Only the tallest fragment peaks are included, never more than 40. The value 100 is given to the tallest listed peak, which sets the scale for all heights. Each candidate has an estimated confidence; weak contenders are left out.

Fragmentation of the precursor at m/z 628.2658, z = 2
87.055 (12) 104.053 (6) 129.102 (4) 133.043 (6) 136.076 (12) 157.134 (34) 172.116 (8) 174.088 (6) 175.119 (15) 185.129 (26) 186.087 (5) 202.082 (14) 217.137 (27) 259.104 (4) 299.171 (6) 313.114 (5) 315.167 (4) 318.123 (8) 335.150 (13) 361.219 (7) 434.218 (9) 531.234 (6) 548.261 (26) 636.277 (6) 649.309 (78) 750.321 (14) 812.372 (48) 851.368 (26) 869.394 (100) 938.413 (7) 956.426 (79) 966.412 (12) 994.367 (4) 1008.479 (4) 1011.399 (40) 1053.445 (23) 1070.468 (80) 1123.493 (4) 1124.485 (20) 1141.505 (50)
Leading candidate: MIC[Carbamidomethyl]TNC[Carbamidomethyl]DSVR
Confidence: 99%
Modifications: carbamidomethylation on C3 and carbamidomethylation on C6
Calculated monoisotopic mass: 1254.5155 Da
Mass error: +1.2 ppm
Share of listed intensity explained: 21%
Protein match: Beta-galactosidase (lacZ, A0A0B7GXG2)
Cleavage: one end was not made by the enzyme
Peak assignments:
87.055 (12) [imm(N)] 104.053 (6) [imm(M)] 129.102 (4) [unknown] 133.043 (6) [imm(C(cam))] 136.076 (12) [unknown] 157.134 (34) [unknown] 172.116 (8) [unknown] 174.088 (6) [unknown] 175.119 (15) [y1] 185.129 (26) [unknown] 186.087 (5) [unknown] 202.082 (14) [unknown] 217.137 (27) [a2] 259.104 (4) [unknown] 299.171 (6) [unknown] 313.114 (5) [unknown] 315.167 (4) [unknown] 318.123 (8) [unknown] 335.150 (13) [unknown] 361.219 (7) [y3] 434.218 (9) [unknown] 531.234 (6) [unknown] 548.261 (26) [unknown] 636.277 (6) [y5] 649.309 (78) [unknown] 750.321 (14) [y6] 812.372 (48) [unknown] 851.368 (26) [y7] 869.394 (100) [unknown] 938.413 (7) [unknown] 956.426 (79) [unknown] 966.412 (12) [unknown] 994.367 (4) [y8-NH3] 1008.479 (4) [unknown] 1011.399 (40) [y8] 1053.445 (23) [unknown] 1070.468 (80) [unknown] 1123.493 (4) [unknown] 1124.485 (20) [y9] 1141.505 (50) [unknown]

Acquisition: Sample details: organism: Treponema phagedenis; material: cell pellet. The sample was digested using trypsin. The spectra were recorded on Q Exactive.